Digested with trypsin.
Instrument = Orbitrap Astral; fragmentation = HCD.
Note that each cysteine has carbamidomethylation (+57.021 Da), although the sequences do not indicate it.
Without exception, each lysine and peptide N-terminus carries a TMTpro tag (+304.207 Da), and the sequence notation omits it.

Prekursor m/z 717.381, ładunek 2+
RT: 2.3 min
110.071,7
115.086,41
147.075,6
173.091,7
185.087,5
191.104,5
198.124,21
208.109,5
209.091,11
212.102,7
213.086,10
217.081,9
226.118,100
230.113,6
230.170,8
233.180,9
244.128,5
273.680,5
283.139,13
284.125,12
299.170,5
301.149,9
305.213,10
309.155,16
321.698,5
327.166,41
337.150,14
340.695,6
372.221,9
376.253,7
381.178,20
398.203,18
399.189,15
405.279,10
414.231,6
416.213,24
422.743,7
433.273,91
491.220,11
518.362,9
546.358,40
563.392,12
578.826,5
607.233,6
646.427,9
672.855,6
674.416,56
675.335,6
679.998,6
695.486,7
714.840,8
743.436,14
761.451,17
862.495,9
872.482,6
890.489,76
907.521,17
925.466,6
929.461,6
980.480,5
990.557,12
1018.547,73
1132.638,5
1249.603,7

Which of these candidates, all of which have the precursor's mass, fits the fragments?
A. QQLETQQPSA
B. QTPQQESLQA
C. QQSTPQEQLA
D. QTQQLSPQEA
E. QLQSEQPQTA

Best fit: E
The b and y ions that match come to 2 for A, 2 for B, 1 for C, 2 for D and 8 for E.

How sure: 0.99
Peak assignments:
m/z 173.091: y(2)-H2O
m/z 191.104: y(2)
m/z 198.124: int(QP-CO)
m/z 212.102: int(QT-H2O)
m/z 217.081: int(SE)
m/z 226.118: int(QP)
m/z 230.113: int(QT)
m/z 301.149: y(3)-H2O
m/z 305.213: intact tag
m/z 309.155: int(PQT-H2O)
m/z 327.166: int(PQT)
m/z 398.203: y(4)-H2O
m/z 399.189: y(4)-NH3
m/z 405.279: a(1)
m/z 416.213: y(4)
m/z 433.273: b(1)
m/z 518.362: a(2)
m/z 546.358: b(2)
m/z 646.427: a(3)
m/z 674.416: b(3)
m/z 743.436: b(4)-H2O
m/z 761.451: b(4)
m/z 862.495: a(5)
m/z 872.482: b(5)-H2O
m/z 890.489: b(5)
m/z 990.557: a(6)
m/z 1018.547: b(6)